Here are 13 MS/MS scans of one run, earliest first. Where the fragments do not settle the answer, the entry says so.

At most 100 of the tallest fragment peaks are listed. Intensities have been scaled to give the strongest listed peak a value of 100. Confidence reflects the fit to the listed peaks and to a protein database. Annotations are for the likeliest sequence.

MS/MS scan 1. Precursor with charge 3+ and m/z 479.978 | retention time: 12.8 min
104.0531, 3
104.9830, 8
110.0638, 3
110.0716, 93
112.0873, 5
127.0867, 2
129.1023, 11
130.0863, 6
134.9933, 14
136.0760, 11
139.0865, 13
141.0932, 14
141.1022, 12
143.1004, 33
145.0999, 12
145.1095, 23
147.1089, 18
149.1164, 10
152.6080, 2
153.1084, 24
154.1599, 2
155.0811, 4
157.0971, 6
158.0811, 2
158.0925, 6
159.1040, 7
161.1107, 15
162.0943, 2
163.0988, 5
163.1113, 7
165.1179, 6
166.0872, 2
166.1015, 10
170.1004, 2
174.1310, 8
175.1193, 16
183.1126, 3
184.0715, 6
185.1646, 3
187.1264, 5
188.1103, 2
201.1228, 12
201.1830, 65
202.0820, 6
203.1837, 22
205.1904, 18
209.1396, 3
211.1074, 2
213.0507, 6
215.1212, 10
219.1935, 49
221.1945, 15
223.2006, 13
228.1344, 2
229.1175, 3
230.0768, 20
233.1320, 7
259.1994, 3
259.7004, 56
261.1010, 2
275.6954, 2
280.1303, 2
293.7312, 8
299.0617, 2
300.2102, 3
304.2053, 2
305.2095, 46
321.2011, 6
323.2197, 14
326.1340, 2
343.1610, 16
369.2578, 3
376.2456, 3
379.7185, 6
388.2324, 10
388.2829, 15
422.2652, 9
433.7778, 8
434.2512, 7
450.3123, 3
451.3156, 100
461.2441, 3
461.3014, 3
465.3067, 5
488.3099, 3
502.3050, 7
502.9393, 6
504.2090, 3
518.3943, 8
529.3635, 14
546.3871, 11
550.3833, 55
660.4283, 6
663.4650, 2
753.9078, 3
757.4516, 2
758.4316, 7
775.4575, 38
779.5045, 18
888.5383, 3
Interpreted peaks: y1 +K[iTRAQ8plex] at 451.3156 | y2 +V at 550.3833 | y2++ at 275.6954 | y3 +L at 663.4650 | b2 +K[iTRAQ8plex]L at 546.3871 | b3 +N at 660.4283 | b4 +D at 775.4575 | b4++ at 388.2324 | b5 +L at 888.5383 | b2-NH3 at 529.3635 | b4-H2O at 757.4516 | b4-NH3 at 758.4316 | b4-NH3++ at 379.7185 | a2 at 518.3943 | int LND at 343.1610 | whole tag at 305.2095
Best match: K[iTRAQ8plex]LNDLVK[iTRAQ8plex], toss-up or [iTRAQ8plex]-KLNDLVK[iTRAQ8plex], long shot
The fragments leave the site open.

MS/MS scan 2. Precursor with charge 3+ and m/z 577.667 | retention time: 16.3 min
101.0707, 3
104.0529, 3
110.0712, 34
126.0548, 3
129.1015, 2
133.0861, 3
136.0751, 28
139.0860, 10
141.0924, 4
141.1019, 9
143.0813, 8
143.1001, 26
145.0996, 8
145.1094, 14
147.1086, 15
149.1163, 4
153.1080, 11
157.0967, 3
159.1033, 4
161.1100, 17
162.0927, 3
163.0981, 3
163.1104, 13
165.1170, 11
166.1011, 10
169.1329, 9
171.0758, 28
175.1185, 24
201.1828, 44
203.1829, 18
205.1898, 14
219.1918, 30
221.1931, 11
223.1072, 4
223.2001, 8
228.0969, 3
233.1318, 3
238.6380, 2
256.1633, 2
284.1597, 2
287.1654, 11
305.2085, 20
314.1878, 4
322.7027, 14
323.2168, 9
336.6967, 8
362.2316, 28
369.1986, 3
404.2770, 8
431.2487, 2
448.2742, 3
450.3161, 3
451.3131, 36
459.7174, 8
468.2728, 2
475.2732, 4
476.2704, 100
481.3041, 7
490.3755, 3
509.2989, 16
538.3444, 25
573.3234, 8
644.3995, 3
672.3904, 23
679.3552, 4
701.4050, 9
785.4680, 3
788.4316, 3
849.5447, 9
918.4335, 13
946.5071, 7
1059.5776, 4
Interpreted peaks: y1 +R at 175.1185 | y7 at 946.5071 | y8 +I at 1059.5776 | b1 +[iTRAQ8plex]-G at 362.2316 | b2 +N at 476.2704 | b3 +P at 573.3234 | b4 +V at 672.3904 | b5 +I at 785.4680 | a2 at 448.2742 | a4 at 644.3995 | Imm-Q at 101.0707 | Imm-Y at 136.0751 | whole tag at 305.2085
Best match: [iTRAQ8plex]-GNPVIRQIPNYR, very likely
Modifications: an iTRAQ 8-plex tag on the N-terminus | Molecular formula: C70[13C]7H127N24[15N]O20

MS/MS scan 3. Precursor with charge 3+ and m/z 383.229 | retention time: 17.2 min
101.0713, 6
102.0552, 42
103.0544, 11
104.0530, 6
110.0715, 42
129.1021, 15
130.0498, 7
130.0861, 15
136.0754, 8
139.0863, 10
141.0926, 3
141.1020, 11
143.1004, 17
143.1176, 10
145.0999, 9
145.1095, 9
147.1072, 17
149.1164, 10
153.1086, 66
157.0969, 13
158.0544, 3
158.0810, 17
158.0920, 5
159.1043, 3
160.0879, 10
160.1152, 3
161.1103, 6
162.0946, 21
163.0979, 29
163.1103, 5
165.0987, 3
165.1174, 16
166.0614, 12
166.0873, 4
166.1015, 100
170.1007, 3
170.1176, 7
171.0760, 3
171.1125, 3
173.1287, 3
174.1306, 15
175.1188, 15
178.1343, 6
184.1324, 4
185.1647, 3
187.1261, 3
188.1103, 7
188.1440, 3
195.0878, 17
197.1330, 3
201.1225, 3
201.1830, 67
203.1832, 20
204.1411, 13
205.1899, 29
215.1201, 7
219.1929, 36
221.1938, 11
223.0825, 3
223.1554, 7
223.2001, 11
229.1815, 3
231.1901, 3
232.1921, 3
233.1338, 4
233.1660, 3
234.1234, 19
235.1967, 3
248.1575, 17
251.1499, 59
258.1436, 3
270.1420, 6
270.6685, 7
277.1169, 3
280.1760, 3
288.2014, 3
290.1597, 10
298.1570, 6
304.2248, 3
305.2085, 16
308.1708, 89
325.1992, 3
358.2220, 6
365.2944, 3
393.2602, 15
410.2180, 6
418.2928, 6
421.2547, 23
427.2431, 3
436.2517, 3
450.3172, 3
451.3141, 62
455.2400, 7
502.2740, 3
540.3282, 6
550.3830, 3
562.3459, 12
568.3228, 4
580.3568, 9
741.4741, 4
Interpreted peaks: y1 +K[iTRAQ8plex] at 451.3141 | y2 +E at 580.3568 | b2 +VA at 171.1125 | b3 +H at 308.1708 | b4 +F at 455.2400 | b5 +L at 568.3228 | y2-H2O at 562.3459 | b3-H2O at 290.1597 | a2 at 143.1176 | a3 at 280.1760 | a4 at 427.2431 | a5 at 540.3282 | Imm-E at 102.0552 | Imm-H at 110.0715
Best match: VAHFLEK[iTRAQ8plex], very likely
Modifications: an iTRAQ 8-plex tag on K7 | Molecular formula: C47[13C]7H86N13[15N]O13

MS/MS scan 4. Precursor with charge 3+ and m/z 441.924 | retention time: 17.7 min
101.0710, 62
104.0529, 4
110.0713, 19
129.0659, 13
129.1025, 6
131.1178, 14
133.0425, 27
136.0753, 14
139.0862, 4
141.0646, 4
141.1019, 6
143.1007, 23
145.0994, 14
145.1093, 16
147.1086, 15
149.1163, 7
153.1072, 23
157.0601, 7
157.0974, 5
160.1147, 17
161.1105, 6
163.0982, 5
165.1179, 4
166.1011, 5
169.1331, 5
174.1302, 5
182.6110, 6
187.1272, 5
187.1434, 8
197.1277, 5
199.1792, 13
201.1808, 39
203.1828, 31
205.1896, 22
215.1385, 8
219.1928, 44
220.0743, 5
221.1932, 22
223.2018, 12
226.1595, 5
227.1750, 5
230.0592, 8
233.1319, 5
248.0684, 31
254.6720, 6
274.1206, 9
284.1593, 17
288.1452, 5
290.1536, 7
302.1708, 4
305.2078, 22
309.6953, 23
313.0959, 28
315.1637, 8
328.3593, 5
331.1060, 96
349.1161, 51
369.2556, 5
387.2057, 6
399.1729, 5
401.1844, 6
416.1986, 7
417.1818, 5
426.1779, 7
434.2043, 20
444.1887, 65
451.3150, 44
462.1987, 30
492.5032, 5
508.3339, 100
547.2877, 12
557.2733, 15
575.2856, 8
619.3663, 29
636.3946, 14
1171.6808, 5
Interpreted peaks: y1 +K[iTRAQ8plex] at 451.3150 | y1++ at 226.1595 | y2 +G at 508.3339 | y2++ at 254.6720 | y3 +Q at 636.3946 | b2 +C[Carbamidomethyl]S at 248.0684 | b3 +T at 349.1161 | b4 +I at 462.1987 | b5 +L at 575.2856 | y3-NH3 at 619.3663 | b2-H2O at 230.0592 | b3-H2O at 331.1060 | b4-H2O at 444.1887 | b5-H2O at 557.2733 | a1 at 133.0425 | a2 at 220.0743 | a4 at 434.2043 | a5 at 547.2877 | int TI-CO at 187.1434 | int TI-H2O at 197.1277 | int IL-CO at 199.1792 | int TI at 215.1385 | int IL at 227.1750 | int STI-H2O at 284.1593 | int STI at 302.1708 | Imm-Q at 101.0710
Best match: C[Carbamidomethyl]STILLQGK[iTRAQ8plex], near certain
Modifications: carbamidomethylation on C1 and an iTRAQ 8-plex tag on K9 | Molecular formula: C50[13C]7H102N15[15N]O17S

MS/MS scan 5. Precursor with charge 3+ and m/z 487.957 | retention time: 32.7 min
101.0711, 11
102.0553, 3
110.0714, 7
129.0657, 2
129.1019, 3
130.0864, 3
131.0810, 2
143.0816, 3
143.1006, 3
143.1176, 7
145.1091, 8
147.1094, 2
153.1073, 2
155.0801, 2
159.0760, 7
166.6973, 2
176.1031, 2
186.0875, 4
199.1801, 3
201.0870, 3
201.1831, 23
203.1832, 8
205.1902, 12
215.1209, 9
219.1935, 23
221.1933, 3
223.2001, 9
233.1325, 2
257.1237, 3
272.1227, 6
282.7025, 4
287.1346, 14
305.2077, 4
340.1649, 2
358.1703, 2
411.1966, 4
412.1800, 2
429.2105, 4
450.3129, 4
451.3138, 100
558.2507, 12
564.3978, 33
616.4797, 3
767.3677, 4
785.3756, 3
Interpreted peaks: y1 +K[iTRAQ8plex] at 451.3138 | y2 +L at 564.3978 | y2++ at 282.7025 | b2 +TG at 159.0760 | b3 +Q at 287.1346 | b4 +A at 358.1703 | b5 +A at 429.2105 | b6 +E at 558.2507 | b9 +LGG at 785.3756 | b4-H2O at 340.1649 | b5-H2O at 411.1966 | b5-NH3 at 412.1800 | b9-H2O at 767.3677 | a2 at 131.0810 | int AA at 143.0816 | int GQ at 186.0875 | int AE at 201.0870 | int GQA at 257.1237 | int AAE at 272.1227 | Imm-Q at 101.0711 | Imm-E at 102.0553
Best match: TGQAAELGGLLK[iTRAQ8plex], near certain
Modifications: an iTRAQ 8-plex tag on K12 | Molecular formula: C57[13C]7H112N17[15N]O20

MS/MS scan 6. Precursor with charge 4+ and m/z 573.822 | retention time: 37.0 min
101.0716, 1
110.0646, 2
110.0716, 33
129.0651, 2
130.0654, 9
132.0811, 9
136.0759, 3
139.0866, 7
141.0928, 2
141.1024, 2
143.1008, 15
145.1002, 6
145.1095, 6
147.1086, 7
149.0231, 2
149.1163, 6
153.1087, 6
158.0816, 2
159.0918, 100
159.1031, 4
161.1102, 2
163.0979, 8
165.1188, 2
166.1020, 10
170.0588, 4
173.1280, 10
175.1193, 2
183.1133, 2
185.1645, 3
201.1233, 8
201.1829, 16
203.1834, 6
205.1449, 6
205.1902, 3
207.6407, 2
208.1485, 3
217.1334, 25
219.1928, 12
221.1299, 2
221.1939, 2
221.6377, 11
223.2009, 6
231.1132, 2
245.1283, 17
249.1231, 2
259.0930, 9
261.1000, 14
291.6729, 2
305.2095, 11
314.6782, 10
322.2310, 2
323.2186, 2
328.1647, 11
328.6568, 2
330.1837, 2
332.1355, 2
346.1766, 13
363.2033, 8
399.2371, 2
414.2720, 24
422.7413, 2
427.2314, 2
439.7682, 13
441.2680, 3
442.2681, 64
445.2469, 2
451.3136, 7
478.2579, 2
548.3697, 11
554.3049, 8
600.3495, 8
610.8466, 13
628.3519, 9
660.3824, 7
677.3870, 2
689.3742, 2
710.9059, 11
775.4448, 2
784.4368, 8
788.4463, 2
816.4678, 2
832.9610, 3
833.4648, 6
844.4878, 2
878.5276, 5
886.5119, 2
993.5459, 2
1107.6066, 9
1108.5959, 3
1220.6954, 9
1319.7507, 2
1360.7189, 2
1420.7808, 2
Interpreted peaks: nothing assigned
Best match: unidentified

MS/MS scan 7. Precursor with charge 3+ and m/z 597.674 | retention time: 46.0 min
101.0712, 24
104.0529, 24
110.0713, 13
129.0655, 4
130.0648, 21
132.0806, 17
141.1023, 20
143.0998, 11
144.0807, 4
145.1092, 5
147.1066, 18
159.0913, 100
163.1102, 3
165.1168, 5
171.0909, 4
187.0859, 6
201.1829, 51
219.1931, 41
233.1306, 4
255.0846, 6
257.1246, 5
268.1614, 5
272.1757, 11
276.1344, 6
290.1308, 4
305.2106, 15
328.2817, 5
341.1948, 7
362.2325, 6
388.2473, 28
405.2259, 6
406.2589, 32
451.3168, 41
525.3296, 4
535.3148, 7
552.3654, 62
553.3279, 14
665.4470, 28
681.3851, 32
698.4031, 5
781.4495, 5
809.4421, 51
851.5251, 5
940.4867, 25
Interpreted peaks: y1 +K[iTRAQ8plex] at 451.3168 | y2 +T at 552.3654 | y3 +I at 665.4470 | y4 +W at 851.5251 | b1 +[iTRAQ8plex]-T at 406.2589 | b2 +F at 553.3279 | b3 +Q at 681.3851 | b4 +Q at 809.4421 | b5 +M at 940.4867 | b2-H2O at 535.3148 | a2 at 525.3296 | a4 at 781.4495 | int QQ at 257.1246 | int FQ at 276.1344 | Imm-Q at 101.0712 | Imm-M at 104.0529 | Imm-W at 159.0913 | whole tag at 305.2106
Best match: [iTRAQ8plex]-TFQQMWITK[iTRAQ8plex], near certain
Modifications: an iTRAQ 8-plex tag on the N-terminus and an iTRAQ 8-plex tag on K9 | Molecular formula: C69[13C]14H131N19[15N]2O20S

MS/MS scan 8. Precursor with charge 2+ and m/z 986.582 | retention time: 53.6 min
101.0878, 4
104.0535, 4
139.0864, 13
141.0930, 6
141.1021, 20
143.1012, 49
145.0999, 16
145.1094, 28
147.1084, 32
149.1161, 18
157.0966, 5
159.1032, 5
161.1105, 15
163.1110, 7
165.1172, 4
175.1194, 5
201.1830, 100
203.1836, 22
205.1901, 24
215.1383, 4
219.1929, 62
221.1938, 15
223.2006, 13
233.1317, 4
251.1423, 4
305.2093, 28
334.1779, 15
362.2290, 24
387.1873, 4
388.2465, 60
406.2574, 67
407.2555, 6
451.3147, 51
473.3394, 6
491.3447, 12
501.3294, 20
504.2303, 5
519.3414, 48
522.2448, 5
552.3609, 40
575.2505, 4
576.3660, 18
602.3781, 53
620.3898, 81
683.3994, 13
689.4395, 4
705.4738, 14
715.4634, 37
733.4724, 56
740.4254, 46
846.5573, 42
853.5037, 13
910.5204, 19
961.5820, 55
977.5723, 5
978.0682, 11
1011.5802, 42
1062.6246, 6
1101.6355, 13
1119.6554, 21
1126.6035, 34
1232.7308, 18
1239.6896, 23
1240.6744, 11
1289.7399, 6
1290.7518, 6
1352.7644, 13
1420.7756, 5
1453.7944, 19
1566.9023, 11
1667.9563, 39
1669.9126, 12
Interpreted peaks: nothing assigned
Best match: unidentified

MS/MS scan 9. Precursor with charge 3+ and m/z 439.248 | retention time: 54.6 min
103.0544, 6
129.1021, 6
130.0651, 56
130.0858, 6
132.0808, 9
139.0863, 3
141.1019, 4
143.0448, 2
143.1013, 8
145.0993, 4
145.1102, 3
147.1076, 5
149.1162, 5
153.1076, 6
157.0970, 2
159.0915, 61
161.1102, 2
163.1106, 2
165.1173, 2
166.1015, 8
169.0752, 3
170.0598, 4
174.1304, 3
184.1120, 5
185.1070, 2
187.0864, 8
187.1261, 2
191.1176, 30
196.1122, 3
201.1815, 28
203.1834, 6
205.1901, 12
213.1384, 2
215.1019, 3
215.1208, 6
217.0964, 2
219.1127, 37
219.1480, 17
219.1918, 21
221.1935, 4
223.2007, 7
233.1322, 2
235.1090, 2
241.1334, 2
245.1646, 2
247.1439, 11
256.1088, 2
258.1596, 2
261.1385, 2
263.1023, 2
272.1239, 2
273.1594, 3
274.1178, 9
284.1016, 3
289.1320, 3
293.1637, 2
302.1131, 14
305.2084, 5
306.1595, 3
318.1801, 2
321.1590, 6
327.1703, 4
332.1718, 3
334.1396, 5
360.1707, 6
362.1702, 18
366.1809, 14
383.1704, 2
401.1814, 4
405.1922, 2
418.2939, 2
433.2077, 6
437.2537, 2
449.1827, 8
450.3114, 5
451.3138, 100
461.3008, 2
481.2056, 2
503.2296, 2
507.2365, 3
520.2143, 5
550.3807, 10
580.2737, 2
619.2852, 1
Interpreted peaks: nothing assigned
Best match: unidentified

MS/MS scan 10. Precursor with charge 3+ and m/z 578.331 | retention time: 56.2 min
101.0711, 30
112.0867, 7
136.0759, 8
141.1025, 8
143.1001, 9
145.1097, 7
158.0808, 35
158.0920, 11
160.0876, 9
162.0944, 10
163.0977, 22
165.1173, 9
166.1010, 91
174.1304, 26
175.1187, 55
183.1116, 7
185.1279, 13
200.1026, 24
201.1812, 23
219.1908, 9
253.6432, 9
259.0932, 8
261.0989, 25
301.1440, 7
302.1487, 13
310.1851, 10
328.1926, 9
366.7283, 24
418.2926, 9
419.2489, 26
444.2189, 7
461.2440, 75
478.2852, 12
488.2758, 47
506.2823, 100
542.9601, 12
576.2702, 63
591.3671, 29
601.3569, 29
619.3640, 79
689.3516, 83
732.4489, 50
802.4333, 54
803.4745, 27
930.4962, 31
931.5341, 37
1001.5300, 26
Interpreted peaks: nothing assigned
Best match: not identified

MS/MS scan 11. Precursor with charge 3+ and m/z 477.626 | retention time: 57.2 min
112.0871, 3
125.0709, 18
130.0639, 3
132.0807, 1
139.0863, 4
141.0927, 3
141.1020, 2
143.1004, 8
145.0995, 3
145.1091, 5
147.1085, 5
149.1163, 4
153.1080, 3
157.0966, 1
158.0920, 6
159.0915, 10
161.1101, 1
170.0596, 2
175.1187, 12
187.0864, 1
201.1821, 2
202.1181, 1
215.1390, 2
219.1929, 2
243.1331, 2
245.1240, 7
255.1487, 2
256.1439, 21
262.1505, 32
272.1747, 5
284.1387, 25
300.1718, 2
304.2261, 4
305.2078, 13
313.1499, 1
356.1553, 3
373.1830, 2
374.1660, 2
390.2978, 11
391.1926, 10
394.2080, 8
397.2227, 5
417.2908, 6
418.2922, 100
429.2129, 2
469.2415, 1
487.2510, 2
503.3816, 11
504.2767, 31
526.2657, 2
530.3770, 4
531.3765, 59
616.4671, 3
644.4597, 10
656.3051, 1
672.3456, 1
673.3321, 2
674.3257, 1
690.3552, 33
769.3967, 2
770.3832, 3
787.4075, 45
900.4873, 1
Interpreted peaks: nothing assigned
Best match: no peptide assigned

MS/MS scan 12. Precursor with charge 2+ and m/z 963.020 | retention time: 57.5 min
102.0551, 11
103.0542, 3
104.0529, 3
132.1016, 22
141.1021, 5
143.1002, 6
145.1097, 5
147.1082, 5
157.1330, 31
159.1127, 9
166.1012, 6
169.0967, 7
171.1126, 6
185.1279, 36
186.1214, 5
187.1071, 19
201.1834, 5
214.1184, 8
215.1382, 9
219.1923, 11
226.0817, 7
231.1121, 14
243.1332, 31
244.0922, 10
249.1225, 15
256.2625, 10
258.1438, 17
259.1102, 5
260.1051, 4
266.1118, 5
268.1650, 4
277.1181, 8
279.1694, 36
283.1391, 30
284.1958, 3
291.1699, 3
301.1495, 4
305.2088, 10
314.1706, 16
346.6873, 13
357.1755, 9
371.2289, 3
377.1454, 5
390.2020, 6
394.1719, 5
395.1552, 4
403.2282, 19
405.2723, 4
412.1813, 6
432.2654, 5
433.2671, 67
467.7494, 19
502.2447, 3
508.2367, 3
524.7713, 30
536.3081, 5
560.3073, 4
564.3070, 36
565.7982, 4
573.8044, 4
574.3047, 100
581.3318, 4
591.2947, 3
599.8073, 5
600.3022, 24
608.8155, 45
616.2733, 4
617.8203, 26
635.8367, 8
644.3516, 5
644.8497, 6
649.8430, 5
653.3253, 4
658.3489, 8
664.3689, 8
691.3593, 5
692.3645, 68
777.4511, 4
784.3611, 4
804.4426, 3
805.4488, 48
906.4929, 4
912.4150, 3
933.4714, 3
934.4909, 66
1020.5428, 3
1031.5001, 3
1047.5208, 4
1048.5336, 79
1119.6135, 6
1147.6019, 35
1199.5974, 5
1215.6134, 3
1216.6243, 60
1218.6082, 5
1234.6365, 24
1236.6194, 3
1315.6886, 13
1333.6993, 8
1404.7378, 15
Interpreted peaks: y1 +L at 132.1016 | y2 +F at 279.1694 | b1 +[iTRAQ8plex]-Q at 433.2671 | b2 +M at 564.3070 | b3 +Q at 692.3645 | b4 +L at 805.4488 | b5 +E at 934.4909 | b6 +N at 1048.5336 | b7 +V at 1147.6019 | b8 +S at 1234.6365 | b9 +V at 1333.6993 | b10 +A at 1404.7378 | y3-H2O at 390.2020 | b6-NH3 at 1031.5001 | b8-H2O at 1216.6243 | b9-H2O at 1315.6886 | a1 at 405.2723 | a2 at 536.3081 | a3 at 664.3689 | a4 at 777.4511 | a5 at 906.4929 | a6 at 1020.5428 | a7 at 1119.6135 | int AL-CO at 157.1330 | int VS-CO at 159.1127 | int VS-H2O at 169.0967 | int VA at 171.1126 | int AL at 185.1279 | int NV-CO at 186.1214 | int VS at 187.1071 | int NV at 214.1184 | int LE-CO at 215.1382 | int EN-H2O at 226.0817 | int LE at 243.1332 | int EN at 244.0922 | int EF-CO at 249.1225 | int SVA at 258.1438 | int MQ at 260.1051 | int EF at 277.1181 | int NVS-H2O at 283.1391 | int VAL at 284.1958 | int NVS at 301.1495 | int ALE at 314.1706 | int LEN at 357.1755 | int SVAL at 371.2289 | Imm-E at 102.0551 | Imm-M at 104.0529 | whole tag at 305.2088
Best match: [iTRAQ8plex]-QMQLENVSVALEFL, near certain
Modifications: an iTRAQ 8-plex tag on the N-terminus | Molecular formula: C79[13C]7H141N20[15N]O26S

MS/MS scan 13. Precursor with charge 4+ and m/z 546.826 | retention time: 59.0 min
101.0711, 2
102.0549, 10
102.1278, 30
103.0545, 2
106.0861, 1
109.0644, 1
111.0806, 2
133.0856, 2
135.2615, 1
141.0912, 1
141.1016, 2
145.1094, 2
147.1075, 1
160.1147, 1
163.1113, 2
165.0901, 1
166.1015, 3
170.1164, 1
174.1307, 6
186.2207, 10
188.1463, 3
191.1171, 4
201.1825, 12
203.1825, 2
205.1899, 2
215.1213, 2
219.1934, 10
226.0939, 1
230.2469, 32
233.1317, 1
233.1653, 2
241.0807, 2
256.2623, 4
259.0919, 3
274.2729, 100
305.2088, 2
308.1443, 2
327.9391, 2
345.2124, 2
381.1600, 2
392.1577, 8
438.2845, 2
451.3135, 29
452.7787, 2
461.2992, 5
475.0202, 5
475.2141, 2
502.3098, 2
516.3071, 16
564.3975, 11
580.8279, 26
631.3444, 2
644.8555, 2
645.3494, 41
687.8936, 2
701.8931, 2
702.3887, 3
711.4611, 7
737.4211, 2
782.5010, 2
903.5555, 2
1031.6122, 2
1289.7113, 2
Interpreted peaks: y1 +K[iTRAQ8plex] at 451.3135 | y2 +L at 564.3975 | y3 +F at 711.4611 | y4 +A at 782.5010 | b6 at 1031.6122 | b6++ at 516.3071 | b7++ +E at 580.8279 | b8 +E at 1289.7113 | b8++ at 645.3494 | b9++ +I at 701.8931 | b10++ +A at 737.4211 | Imm-E at 102.0549 | whole tag at 305.2088 | b9++ 13C at 702.3887
Best match: [iTRAQ8plex]-RIE[Methyl]SLNEEIAFLK[iTRAQ8plex], toss-up or [iTRAQ8plex]-R[Methyl]IESLNEEIAFLK[iTRAQ8plex], long shot
The fragments leave the site open.

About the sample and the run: The proteins were cleaved with trypsin. What were the spectra measured on? Q Exactive.